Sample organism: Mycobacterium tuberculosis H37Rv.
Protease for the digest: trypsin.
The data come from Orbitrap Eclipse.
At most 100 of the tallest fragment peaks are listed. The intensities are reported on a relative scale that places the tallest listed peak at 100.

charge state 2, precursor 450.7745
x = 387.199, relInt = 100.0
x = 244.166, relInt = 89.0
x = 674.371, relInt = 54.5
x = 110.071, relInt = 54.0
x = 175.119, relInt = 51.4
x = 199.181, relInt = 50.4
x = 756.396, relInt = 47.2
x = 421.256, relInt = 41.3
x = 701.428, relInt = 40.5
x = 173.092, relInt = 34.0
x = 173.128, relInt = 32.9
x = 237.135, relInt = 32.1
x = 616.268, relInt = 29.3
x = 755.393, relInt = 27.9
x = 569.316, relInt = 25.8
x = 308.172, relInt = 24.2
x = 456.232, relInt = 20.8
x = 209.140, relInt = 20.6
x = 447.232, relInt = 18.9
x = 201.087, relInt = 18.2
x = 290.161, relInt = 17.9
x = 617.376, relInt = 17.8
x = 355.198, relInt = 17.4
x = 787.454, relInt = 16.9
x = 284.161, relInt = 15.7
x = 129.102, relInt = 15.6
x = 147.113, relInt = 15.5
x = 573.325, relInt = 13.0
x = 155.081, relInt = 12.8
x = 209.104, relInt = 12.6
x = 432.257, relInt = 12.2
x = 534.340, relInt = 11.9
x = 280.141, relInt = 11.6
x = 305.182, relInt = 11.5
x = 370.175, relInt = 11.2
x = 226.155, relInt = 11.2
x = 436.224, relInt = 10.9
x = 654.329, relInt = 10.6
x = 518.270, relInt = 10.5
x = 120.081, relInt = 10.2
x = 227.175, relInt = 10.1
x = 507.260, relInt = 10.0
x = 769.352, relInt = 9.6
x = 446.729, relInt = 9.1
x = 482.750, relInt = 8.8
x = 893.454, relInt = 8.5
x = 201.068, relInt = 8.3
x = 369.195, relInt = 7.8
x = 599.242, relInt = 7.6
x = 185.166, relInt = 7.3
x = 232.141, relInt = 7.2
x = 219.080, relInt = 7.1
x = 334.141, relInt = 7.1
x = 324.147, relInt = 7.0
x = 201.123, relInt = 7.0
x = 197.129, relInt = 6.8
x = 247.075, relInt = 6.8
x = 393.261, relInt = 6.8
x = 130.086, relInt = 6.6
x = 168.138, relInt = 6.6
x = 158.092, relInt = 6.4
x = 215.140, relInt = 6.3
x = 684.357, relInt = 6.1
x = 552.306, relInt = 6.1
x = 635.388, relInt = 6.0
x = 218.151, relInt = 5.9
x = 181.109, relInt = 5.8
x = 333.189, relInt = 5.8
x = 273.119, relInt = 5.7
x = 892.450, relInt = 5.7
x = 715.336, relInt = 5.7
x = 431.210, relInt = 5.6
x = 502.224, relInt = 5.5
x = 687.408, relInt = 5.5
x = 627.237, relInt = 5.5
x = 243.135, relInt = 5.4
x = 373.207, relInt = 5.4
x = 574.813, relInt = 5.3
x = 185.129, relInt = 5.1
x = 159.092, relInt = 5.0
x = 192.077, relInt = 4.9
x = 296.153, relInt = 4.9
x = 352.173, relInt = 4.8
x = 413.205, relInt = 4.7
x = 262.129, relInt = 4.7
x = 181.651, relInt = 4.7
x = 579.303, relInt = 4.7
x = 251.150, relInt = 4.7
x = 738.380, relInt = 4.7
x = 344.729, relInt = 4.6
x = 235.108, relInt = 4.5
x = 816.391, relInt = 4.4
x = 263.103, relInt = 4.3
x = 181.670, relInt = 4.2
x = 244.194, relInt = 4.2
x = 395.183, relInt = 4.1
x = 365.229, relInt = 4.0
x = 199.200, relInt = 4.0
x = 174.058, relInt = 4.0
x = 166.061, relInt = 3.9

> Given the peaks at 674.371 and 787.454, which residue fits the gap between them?
The match is leucine or isoleucine (L/I): gap 113.083, residue mass 113.084.

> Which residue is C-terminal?
Lysine (K).

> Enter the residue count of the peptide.
8 residues.

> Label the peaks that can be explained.
147.113 y1, 244.166 y2, 373.207 y3, 573.325 y5, 674.371 y6, 787.454 y7, 227.175 b2, 129.102 y1-H2O, 130.086 y1-NH3, 226.155 y2-H2O, 355.198 y3-H2O, 199.181 a2

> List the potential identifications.
ILTSLEPK
Confidence: 99%
Looks chimeric with: AELAAHWLSHGR (3+, m/z 449.90): 175.119 y1, 201.087 b2, 232.141 y2, 456.232 y4, 569.316 y5, 755.393 y6, 892.450 y7